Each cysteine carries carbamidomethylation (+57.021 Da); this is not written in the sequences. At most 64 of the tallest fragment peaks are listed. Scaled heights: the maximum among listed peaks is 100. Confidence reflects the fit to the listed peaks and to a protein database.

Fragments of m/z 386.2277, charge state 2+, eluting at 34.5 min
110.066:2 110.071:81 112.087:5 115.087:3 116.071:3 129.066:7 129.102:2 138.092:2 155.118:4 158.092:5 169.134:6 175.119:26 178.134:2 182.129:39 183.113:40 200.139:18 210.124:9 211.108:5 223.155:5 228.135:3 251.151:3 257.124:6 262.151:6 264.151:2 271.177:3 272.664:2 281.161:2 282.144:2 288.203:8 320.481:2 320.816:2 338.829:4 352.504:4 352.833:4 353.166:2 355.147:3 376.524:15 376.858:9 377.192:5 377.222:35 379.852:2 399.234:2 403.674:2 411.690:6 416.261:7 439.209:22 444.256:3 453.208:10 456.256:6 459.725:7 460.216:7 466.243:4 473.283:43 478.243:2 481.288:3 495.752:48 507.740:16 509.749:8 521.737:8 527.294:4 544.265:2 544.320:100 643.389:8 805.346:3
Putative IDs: {"QVAGQLR": "99%"}
Mods: none
Molecular formula: C32H58N12O10
Calculated mass: 770.4399 Da
Share of listed intensity explained: 44%
Backbone bonds with an ion: 6 of 6
Order not shown by the fragments: none
Assigned peaks: y1 175.119 | y2 288.203 | y3 416.261 | y4 473.283 | y5 544.320 | y5(2+) 272.664 | y6 643.389 | b2 228.135 | y1-17 158.092 | y3-17 399.234 | y4-17 456.256 | y5-17 527.294 | y5-17(2+) 264.151 | b2-18 210.124 | b2-17 211.108 | b3-18 281.161 | b3-17 282.144 | b5-18 466.243 | a2 200.139 | a3 271.177 | p-18(2+) 377.222 | internal-AG 129.066 | internal-AGQ 257.124 | imm R-17 112.087

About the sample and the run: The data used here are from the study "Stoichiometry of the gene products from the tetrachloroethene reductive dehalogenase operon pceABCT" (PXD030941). Organism(s): Dehalobacter restrictus. Proteolytic enzyme: trypsin. Acquisition: HCD on Orbitrap Exploris 480.